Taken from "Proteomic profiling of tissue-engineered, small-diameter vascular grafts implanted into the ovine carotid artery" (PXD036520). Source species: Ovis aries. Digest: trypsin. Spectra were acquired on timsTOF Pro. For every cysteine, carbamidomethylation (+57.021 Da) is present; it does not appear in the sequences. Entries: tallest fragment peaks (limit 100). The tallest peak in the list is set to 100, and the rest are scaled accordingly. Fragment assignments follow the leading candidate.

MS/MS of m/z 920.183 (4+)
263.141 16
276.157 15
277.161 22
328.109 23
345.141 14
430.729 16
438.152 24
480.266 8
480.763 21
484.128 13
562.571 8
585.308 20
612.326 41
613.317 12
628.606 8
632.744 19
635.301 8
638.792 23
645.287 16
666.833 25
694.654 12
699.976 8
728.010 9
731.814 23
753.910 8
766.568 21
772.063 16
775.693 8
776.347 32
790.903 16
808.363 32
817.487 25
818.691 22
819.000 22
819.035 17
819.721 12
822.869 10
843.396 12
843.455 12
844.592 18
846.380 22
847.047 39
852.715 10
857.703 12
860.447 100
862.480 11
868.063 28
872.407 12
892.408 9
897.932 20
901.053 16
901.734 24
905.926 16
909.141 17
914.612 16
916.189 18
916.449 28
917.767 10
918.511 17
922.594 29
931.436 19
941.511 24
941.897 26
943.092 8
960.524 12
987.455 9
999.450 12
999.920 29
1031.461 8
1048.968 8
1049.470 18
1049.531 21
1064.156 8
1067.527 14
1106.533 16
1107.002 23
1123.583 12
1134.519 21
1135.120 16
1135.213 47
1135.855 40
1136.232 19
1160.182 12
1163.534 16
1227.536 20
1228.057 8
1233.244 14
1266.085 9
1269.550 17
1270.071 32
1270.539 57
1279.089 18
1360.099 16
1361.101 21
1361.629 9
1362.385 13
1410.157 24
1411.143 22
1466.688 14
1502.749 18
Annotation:
y7: 860.447
y10^2: 612.326
b21-NH3^2: 1270.071
y8-H2O: 941.511
internal PKPFD: 585.308
b17^2: 1049.470
b20^3: 819.035
b21-H2O^2: 1269.550
y7^2: 430.729
y13^2: 790.903
b19^2: 1163.534
b22^2: 1360.099
y2: 276.157
b21^3: 852.715
y8^2: 480.266
y5: 635.301
b17^3: 699.976
b20^2: 1228.057
b15^3: 628.606
Candidate sequences: {"CCTESLVN[Deamidated]RRPCFSDLTLDETYVPKPFDEK": "very low, 25%", "CCTESLVNRRPCFSDLTLDETYVPKPFDEK isolated at M+1": "very low, 25%", "none of these": "low, 50%"}
A deamidated peptide is hard to tell from a heavier isotope of the unmodified one.
Precursor neutral mass: 3676.703 Da